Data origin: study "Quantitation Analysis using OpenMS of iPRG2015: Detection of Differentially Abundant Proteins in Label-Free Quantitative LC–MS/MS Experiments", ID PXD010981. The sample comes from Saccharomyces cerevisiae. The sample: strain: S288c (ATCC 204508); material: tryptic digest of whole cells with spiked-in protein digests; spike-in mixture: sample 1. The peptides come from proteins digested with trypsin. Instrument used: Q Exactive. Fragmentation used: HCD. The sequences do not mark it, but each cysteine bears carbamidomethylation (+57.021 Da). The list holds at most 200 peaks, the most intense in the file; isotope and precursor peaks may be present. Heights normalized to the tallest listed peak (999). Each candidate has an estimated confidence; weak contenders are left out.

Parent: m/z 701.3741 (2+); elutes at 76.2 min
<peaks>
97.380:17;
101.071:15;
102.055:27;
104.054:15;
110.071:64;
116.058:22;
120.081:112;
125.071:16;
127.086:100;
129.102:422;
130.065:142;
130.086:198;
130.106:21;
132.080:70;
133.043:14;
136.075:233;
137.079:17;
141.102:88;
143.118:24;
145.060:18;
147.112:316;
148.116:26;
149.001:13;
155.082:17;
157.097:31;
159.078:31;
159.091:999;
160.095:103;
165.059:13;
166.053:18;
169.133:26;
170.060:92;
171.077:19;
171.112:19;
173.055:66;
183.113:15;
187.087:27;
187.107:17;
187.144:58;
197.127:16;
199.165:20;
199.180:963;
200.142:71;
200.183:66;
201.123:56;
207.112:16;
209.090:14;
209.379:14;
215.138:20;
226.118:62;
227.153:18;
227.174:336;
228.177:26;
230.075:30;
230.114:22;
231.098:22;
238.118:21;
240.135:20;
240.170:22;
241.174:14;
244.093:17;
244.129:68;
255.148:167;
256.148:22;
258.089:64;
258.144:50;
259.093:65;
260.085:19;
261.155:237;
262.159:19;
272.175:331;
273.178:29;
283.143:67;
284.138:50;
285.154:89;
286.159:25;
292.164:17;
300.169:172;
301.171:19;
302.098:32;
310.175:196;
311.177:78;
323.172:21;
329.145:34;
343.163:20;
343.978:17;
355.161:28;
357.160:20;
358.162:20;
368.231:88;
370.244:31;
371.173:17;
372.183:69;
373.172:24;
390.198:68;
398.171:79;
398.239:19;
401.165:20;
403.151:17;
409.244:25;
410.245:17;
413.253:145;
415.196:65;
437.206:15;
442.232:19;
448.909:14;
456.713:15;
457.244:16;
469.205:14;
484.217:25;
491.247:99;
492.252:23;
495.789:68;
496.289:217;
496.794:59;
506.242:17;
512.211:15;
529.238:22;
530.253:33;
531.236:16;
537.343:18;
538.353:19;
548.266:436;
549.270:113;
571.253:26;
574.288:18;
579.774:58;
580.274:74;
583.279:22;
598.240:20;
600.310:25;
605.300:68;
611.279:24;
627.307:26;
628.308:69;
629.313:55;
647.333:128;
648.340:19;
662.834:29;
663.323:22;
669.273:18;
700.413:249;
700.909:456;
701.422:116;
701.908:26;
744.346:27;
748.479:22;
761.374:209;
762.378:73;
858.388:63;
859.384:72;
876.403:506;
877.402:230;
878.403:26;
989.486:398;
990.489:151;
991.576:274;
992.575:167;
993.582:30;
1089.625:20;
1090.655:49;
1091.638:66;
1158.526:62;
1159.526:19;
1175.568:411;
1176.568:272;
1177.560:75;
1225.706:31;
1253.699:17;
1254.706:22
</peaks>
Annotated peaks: immonium W (159.091); a2 (199.180); y8 (876.403); y5 (548.266); y1-H2O (129.102); y10 (1175.568); y9 (989.486); b2 (227.174); int(IW-CO) (272.175); y1 (147.112); y10 iso1 (1176.568); y2 (261.155); y8 iso1 (877.402); y7 (761.374); y1-NH3 (130.086); int(IW) (300.169); y9 iso1 (990.489); b3 (413.253); y6 (647.333); y5 iso1 (549.270); immonium W iso1 (160.095); y4 (491.247); y10-NH3^2+ iso1 (580.274); y7 iso1 (762.378); y8-NH3 (859.384); y3-H2O (372.183); y2-NH3 (244.129); y3 (390.198); a2 iso1 (200.183); int(WLD) (415.196); y8-H2O (858.388); y10-NH3^2+ (579.774); int(VGT) (258.144); int(DNV) (329.145); y5-H2O (530.253); int(VG) (157.097); int(DN) (230.075); int(IW-CO) iso1 (273.178); y7-NH3 (744.346); immonium E (102.055); y8 iso2 (878.403); b2 iso1 (228.177); y1 iso1 (148.116); y3-NH3 (373.172); y4 iso1 (492.252); int(TE) (231.098); int(WLDN) (529.238); y1-H2O iso1 (130.106); int(VGT-H2O) (240.135); int(LDN) (343.163); int(LDNV) (442.232); int(IW) iso1 (301.171); y2 iso1 (262.159); y6 iso1 (648.340); int(EN) (244.093); y5-NH3 (531.236)
Suggested sequence: IIWLDNVGTENK 99%
Modifications: none; Elemental formula: C63H100N16O20; Theoretical neutral mass: 1400.7300 Da; Mass error: +2.6 ppm; Protein match: Ribosome biogenesis protein ENP2 (ENP2, P48234); Residues: 277-288; Observed mass: 1400.734 Da; Residues whose order the peaks leave open: none